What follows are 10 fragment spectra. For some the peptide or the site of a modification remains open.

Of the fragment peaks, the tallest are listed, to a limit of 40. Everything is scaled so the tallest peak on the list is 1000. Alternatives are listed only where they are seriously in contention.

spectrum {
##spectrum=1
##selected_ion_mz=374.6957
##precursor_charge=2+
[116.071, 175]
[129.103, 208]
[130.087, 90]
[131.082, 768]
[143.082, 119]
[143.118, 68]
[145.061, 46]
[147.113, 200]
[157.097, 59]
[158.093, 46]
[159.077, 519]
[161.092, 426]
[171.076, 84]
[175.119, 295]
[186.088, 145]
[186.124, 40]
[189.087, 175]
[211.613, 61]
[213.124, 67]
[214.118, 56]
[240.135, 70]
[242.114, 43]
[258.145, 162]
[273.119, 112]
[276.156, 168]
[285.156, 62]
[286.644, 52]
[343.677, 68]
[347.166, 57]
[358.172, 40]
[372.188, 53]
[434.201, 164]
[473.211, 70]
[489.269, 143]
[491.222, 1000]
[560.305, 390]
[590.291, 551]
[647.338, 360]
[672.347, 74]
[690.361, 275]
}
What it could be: {"TSANVEK": 0.95}
Formula: C30H53N9O13; Bonds covered: 5 of 6; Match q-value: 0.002; Residues the ladder does not order: N4-V5
Matched peaks:
129.103 y1-H2O
130.087 y1-NH3
147.113 y1
161.092 a2
171.076 b2-H2O
189.087 b2
242.114 b3-H2O
258.145 y2-H2O
273.119 internal SAN
276.156 y2
285.156 internal ANV
372.188 internal SANV
489.269 y4
560.305 y5
647.338 y6

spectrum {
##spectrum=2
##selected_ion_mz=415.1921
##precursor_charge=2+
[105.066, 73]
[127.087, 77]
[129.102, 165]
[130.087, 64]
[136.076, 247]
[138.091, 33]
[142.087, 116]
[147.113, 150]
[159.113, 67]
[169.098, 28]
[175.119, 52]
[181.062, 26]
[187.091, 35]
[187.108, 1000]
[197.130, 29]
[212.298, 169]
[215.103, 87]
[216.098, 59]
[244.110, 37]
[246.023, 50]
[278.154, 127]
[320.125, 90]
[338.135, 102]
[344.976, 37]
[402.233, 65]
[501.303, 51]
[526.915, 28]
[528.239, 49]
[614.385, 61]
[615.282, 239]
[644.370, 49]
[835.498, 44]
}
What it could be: {"DVSSYMK": 0.80}
Matched peaks:
129.102 y1-H2O
130.087 y1-NH3
136.076 imm(Y)
147.113 y1
187.108 a2
215.103 b2
278.154 y2
320.125 internal SSY-H2O
338.135 internal SSY
615.282 y5

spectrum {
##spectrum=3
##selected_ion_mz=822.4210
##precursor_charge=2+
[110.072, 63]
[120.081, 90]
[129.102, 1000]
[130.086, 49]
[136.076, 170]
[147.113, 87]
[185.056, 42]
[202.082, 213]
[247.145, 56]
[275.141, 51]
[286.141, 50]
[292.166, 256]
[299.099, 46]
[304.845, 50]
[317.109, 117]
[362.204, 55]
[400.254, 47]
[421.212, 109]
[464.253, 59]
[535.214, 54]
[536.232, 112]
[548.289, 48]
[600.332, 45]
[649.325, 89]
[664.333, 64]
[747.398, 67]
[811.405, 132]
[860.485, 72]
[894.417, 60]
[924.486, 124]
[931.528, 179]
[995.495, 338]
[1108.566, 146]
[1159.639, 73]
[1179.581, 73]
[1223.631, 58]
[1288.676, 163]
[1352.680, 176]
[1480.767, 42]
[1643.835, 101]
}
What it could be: {"YKEDIALFAEM[Oxidation]GLK": 0.99}
Formula: C75H118N16O23S; Bonds covered: 10 of 13; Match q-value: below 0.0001; Residues the ladder does not order: A9-E10, M11-L13
Matched peaks:
120.081 imm(F)
129.102 y1-H2O
130.086 y1-NH3
136.076 imm(Y)
147.113 y1
275.141 b2-NH3
292.166 b2
400.254 y4-CH4SO
421.212 b3
464.253 y4
536.232 b4
600.332 y6-CH4SO
649.325 b5
664.333 y6
811.405 y7
860.485 y8-CH4SO
924.486 y8
931.528 y9-CH4SO
1159.639 y11-CH4SO
1223.631 y11
1288.676 y12-CH4SO
1352.680 y12
1480.767 y13
1643.835 precursor

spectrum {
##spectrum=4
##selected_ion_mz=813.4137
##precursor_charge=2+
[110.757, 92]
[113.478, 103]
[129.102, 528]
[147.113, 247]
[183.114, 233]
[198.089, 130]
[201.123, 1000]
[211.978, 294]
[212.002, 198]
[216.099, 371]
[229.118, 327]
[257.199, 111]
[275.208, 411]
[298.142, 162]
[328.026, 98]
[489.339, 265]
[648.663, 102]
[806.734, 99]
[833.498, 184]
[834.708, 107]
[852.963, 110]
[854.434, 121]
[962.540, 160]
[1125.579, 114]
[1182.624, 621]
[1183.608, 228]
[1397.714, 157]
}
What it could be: {"EVSQGYEC[+71.0371]GITIKK": 0.90}
Matched peaks:
129.102 y1-H2O
147.113 y1
198.089 internal SQ-H2O
201.123 a2
216.099 internal SQ
229.118 b2
257.199 y2-H2O
275.208 y2
298.142 b3-H2O
489.339 y4
833.498 y7
962.540 y8
1125.579 y9
1182.624 y10
1397.714 y12

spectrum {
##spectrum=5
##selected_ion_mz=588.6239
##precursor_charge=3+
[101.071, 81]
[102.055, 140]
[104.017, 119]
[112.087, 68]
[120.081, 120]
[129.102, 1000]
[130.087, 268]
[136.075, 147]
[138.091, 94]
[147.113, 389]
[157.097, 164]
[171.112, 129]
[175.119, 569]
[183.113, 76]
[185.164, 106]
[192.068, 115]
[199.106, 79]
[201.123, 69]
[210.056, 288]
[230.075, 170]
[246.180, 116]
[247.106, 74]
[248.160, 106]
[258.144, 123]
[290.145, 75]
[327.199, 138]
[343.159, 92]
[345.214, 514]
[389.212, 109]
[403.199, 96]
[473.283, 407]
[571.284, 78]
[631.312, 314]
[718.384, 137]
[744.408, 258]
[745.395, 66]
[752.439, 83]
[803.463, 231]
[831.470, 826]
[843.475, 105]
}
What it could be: {"QYGVESQEVLNQVDR": 0.90}
Formula: C74H118N22O28; Bonds covered: 6 of 14; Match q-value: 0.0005; Residues the ladder does not order: Q1-E8, N11-Q12
Matched peaks:
101.071 a1
102.055 imm(E)
112.087 imm(R-NH3)
136.075 imm(Y)
175.119 y1
290.145 y2
327.199 internal VLN
343.159 internal QVD
389.212 y3
631.312 y5
744.408 y6
843.475 y7

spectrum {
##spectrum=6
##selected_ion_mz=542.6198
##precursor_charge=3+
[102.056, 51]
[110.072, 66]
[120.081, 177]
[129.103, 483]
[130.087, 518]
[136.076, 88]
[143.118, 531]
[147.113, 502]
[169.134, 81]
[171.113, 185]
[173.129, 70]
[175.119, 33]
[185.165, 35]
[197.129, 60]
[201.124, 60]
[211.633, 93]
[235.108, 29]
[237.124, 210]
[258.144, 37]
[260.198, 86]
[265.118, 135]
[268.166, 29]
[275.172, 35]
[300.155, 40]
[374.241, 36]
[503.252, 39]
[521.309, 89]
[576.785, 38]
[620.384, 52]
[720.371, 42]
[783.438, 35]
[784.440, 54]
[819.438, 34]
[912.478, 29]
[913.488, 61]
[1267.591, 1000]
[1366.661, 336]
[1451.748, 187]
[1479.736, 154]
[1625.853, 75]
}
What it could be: {"FDRFMALRDDVLK": 0.90}
Formula: C73H116N20O20S; Bonds covered: 4 of 12; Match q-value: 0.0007; Residues the ladder does not order: F1-D9
Matched peaks:
120.081 imm(F)
129.103 y1-H2O
130.087 y1-NH3
147.113 y1
235.108 a2
260.198 y2
576.785 b9++
1267.591 b10
1366.661 b11
1451.748 a12
1479.736 b12
1625.853 precursor

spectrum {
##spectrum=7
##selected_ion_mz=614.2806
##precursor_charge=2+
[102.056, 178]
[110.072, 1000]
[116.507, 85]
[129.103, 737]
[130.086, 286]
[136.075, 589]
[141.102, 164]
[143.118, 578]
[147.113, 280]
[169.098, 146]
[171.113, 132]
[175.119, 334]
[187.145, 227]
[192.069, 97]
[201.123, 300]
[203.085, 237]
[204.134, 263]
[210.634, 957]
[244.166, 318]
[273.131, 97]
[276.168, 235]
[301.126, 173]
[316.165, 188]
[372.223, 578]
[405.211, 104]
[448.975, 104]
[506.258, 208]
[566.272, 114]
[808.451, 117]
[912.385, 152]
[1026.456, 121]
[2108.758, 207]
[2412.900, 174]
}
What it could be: {"MAILSC[+71.0371]M[+15.9949]DTR": 0.90}
Matched peaks:
175.119 y1
203.085 b2
276.168 y2
316.165 b3
912.385 y7

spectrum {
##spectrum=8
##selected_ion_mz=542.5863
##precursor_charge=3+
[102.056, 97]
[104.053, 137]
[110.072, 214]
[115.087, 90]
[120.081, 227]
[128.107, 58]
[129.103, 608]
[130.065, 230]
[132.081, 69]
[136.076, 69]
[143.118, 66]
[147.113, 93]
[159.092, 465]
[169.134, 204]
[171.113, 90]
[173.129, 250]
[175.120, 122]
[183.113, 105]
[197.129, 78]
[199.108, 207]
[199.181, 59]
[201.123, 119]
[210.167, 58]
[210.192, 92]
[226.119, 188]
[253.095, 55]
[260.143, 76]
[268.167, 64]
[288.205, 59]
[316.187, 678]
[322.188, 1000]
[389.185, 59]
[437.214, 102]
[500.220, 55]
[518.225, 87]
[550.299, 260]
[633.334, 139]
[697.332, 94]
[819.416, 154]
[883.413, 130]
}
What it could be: {"MKEEPQWM[Oxidation]LDFR": 0.99}
Formula: C72H108N18O21S2; Bonds covered: 9 of 11; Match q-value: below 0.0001; Residues the ladder does not order: M1-K2, P5-Q6
Matched peaks:
102.056 imm(E)
104.053 imm(M)
120.081 imm(F)
159.092 imm(W)
175.120 y1
226.119 internal PQ
260.143 b2
322.188 y2
389.185 b3
437.214 y3
500.220 b4-H2O
518.225 b4
550.299 y4
633.334 y5-CH4SO
697.332 y5
819.416 y6-CH4SO
883.413 y6

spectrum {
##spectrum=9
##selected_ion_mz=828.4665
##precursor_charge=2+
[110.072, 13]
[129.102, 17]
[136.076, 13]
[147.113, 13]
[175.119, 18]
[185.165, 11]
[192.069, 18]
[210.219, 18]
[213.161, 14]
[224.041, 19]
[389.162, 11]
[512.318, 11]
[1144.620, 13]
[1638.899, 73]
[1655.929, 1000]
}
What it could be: {"RLLELGNEVIIC[+71.0371]GR": 0.30, "RLLEIGNEVIIC[+71.0371]GR": 0.30}
The I/L forms fit the peaks equally well.
Matched peaks (first sequence):
175.119 y1
389.162 y3-NH3
512.318 b4
1144.620 y10
1655.929 precursor

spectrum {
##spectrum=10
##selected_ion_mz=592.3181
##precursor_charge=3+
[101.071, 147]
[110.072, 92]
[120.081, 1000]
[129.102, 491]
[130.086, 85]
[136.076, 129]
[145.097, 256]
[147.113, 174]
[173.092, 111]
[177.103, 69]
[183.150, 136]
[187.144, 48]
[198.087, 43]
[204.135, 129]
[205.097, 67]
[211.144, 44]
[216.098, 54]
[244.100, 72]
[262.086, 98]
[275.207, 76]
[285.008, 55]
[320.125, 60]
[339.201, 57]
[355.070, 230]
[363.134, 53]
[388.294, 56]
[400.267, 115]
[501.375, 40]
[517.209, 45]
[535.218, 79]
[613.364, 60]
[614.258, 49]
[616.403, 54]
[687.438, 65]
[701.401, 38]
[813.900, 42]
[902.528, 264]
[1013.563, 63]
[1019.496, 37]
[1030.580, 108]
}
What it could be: {"TAM[Oxidation]NTPIQGSAADIIKK": 0.99}
Formula: C75H131N21O26S; Bonds covered: 11 of 16; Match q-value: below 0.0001; Residues the ladder does not order: T1-A2, N4-T5, P6-I7, G9-A11
Matched peaks:
101.071 imm(Q)
129.102 y1-H2O
130.086 y1-NH3
145.097 a2
147.113 y1
173.092 b2
198.087 internal GSA-H2O
216.098 internal GSA
275.207 y2
320.125 b3
339.201 internal PIQ
363.134 internal M[Oxidation]NT
388.294 y3
501.375 y4
517.209 b5-H2O
535.218 b5
614.258 b6-H2O
616.403 y5
687.438 y6
902.528 y9
1013.563 y10-NH3
1030.580 y10

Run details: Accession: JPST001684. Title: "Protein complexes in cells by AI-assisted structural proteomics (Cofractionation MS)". The sample under study is from Bacillus subtilis subsp. subtilis str. 168. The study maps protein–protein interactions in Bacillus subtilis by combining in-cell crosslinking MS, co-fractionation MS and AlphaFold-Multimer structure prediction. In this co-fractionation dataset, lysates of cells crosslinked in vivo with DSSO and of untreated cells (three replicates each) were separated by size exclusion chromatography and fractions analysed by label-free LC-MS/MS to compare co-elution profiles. The proteins underwent trypsin digestion. Instrument used: Q Exactive.